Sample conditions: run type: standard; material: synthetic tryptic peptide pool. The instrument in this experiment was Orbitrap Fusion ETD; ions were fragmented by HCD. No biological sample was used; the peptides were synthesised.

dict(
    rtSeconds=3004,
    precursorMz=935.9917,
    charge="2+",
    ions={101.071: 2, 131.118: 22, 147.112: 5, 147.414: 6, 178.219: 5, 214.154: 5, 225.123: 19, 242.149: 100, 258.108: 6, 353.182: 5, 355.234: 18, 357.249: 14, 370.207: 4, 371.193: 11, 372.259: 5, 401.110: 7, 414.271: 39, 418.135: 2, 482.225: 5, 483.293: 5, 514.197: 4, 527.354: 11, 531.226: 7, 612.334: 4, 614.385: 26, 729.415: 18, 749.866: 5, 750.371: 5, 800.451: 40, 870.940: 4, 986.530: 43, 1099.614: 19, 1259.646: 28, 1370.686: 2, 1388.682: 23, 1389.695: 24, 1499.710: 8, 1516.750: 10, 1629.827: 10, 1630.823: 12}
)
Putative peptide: LQLQEC[Carbamidomethyl]LWADSLGPLK, probability 99%
Modified residues: carbamidomethylation on C6
Calculated monoisotopic mass: 1869.9659 Da
Precursor mass error: +1.6 ppm
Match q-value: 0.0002
Measured neutral mass: 1869.969 Da
Order not shown by the fragments: L1-Q2, P14-L15
Ion assignments: 242.149 b(2); 986.530 y(9); 800.451 y(8); 414.271 y(4); 1259.646 y(11); 614.385 y(6); 1389.695 y(12) iso1; 1388.682 y(12); 225.123 b(2)-NH3; 1099.614 y(10); 355.234 b(3); 729.415 y(7); 357.249 y(3); 1630.823 y(14) iso1; 527.354 y(5); 371.193 int LQE; 1516.750 y(13); 1629.827 y(14); 1499.710 y(13)-NH3; 531.226 int LQEC[Carbamidomethyl]; 258.108 int QE; 750.371 y(13)-H2O 2+ iso1; 147.112 y(1); 483.293 b(4); 214.154 a(2); 353.182 int LQE-H2O; 749.866 y(13)-H2O 2+; 870.940 y(15)-NH3 2+; 612.334 b(5); 370.207 int QLQ; 1370.686 y(12)-H2O; 418.135 int QEC[Carbamidomethyl]; 101.071 imm(Q)